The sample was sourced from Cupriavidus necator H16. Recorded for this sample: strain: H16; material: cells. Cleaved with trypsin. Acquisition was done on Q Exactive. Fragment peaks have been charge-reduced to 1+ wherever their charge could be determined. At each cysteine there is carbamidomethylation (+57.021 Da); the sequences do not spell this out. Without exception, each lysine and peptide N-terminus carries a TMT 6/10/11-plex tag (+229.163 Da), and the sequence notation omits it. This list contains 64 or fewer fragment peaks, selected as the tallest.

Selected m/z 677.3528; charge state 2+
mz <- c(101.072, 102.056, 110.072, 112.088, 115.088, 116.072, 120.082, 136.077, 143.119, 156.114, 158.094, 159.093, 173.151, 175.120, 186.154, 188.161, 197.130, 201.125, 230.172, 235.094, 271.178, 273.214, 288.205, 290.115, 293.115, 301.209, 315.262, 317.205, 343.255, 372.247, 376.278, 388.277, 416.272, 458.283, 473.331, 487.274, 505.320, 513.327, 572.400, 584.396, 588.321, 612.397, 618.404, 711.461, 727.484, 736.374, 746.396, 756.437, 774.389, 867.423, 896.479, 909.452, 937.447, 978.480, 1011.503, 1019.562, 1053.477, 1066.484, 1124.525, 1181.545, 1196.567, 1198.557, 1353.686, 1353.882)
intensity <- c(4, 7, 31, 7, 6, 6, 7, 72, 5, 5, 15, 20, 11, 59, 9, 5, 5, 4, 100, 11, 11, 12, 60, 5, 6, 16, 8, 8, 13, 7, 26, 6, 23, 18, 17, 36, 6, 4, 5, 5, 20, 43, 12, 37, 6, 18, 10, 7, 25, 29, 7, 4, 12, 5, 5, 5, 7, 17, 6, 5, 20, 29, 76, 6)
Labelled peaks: y1 +R at 175.120, y2 +I at 288.205, b1 +A at 301.209, b2 +A at 372.247, b3 +D at 487.274, b4 +T at 588.321, b5 +W at 774.389, y1-NH3 at 158.094, y2-NH3 at 271.178, a1 at 273.214, imm(E) at 102.056, imm(R-NH3) at 112.088, imm(Y) at 136.077, imm(W) at 159.093, whole tag at 230.172
Ranked matches:
1) AADTWYEIR: 0.99
Theoretical neutral mass: 1352.6928 Da
Precursor error: -1.3 ppm
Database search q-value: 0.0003
Species: Cupriavidus necator
Measured neutral mass: 1352.691 Da
Termini: one end was not made by the enzyme